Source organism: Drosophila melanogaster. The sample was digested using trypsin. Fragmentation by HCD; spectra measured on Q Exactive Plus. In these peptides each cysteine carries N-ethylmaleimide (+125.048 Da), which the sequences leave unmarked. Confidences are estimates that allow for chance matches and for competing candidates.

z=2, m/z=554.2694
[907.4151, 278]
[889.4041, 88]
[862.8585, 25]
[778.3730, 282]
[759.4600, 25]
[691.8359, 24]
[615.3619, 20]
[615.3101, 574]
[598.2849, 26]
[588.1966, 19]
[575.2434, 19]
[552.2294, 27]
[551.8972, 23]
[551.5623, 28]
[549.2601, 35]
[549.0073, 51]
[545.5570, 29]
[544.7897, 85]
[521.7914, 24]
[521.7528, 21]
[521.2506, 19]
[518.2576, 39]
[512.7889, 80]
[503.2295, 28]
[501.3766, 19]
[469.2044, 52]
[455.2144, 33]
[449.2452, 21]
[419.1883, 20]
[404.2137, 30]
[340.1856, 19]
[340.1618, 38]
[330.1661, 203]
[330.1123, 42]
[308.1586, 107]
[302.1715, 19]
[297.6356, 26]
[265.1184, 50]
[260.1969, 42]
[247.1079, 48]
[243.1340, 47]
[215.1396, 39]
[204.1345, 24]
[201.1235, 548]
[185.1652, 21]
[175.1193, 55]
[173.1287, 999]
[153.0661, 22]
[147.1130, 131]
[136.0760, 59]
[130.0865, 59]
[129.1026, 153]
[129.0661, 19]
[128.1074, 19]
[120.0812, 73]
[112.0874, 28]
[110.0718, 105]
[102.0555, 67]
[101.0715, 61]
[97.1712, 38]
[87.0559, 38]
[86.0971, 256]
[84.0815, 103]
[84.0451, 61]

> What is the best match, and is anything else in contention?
{"SLEYPNQEK": "very high"}

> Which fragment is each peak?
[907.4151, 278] y7
[889.4041, 88] y7-H2O
[862.8585, 25] ?
[778.3730, 282] y6
[759.4600, 25] ?
[691.8359, 24] ?
[615.3619, 20] ?
[615.3101, 574] y5
[598.2849, 26] y5-NH3
[588.1966, 19] ?
[575.2434, 19] ?
[552.2294, 27] ?
[551.8972, 23] ?
[551.5623, 28] ?
[549.2601, 35] ?
[549.0073, 51] ?
[545.5570, 29] ?
[544.7897, 85] ?
[521.7914, 24] ?
[521.7528, 21] ?
[521.2506, 19] ?
[518.2576, 39] y4
[512.7889, 80] ?
[503.2295, 28] ?
[501.3766, 19] ?
[469.2044, 52] PNQE internal
[455.2144, 33] ?
[449.2452, 21] ?
[419.1883, 20] ?
[404.2137, 30] y3
[340.1856, 19] ?
[340.1618, 38] PNQ internal
[330.1661, 203] b3
[330.1123, 42] ?
[308.1586, 107] y5++
[302.1715, 19] a3
[297.6356, 26] ?
[265.1184, 50] ?
[260.1969, 42] ?
[247.1079, 48] ?
[243.1340, 47] LE internal
[215.1396, 39] LE-CO internal
[204.1345, 24] ?
[201.1235, 548] b2
[185.1652, 21] ?
[175.1193, 55] ?
[173.1287, 999] a2
[153.0661, 22] ?
[147.1130, 131] y1
[136.0760, 59] immonium Y
[130.0865, 59] y1-NH3
[129.1026, 153] y1-H2O
[129.0661, 19] ?
[128.1074, 19] ?
[120.0812, 73] ?
[112.0874, 28] ?
[110.0718, 105] ?
[102.0555, 67] immonium E
[101.0715, 61] immonium Q
[97.1712, 38] ?
[87.0559, 38] immonium N
[86.0971, 256] immonium L/I
[84.0815, 103] immonium K-NH3
[84.0451, 61] immonium E-H2O

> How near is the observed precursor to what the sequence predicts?
By calculation the m/z is 554.2695, which means an error of -0.1 ppm.

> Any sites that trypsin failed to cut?
Count: 0.

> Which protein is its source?
Transforming acidic coiled-coil protein, isoform K (tacc, A0A0B4JD97), residues 427 to 435; the same sequence is also encoded elsewhere (other genes: 1).

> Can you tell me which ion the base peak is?
m/z 173.1287 is labelled a2, which refers to the first 2 residues (SL), charge 1+, minus CO.